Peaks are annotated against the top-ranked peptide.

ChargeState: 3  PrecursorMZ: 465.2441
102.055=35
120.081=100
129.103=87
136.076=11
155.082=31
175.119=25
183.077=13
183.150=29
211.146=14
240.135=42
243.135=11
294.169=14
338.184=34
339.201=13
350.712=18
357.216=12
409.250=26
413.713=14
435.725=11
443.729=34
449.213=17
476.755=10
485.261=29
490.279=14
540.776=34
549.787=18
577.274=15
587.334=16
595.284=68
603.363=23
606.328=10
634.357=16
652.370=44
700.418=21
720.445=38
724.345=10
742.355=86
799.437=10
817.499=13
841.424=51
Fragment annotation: y1 +R (175.119) | y2 +Y (338.184) | y4 +EQ (595.284) | y5 +F (742.355) | y6 +V (841.424) | y7++ +K (485.261) | y8++ +E (549.787) | y9++ +L (606.328) | b2 +[Glu->pyro-Glu]-EA (183.077) | b6 (652.370) | b7 +F (799.437) | y3-NH3 (449.213) | y4-H2O (577.274) | y5-H2O (724.345) | y7-NH3++ (476.755) | y8-H2O++ (540.776) | b6-H2O (634.357) | a2 (155.082) | int. LE (243.135) | int. EKV (357.216) | immonium E (102.055) | immonium F (120.081) | immonium Y (136.076)
Candidate: [Glu->pyro-Glu]-EALEKVFEQYR
Probability: 75%
Lower-ranked matches: -
Precursor neutral mass: 1392.710 Da

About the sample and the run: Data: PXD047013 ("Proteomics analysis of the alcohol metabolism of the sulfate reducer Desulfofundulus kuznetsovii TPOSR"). Biological source: Desulfofundulus sp. TPOSR. Conditions of this sample: strain: TPOSR (DSM 110707); genome: GCF_011393055.1; material: cells; treatment: lactate (20 mM) as electron donor; time: mid-exponential phase. Protein digestion was performed with trypsin. Fragmentation: HCD; instrument: Orbitrap Exploris 480.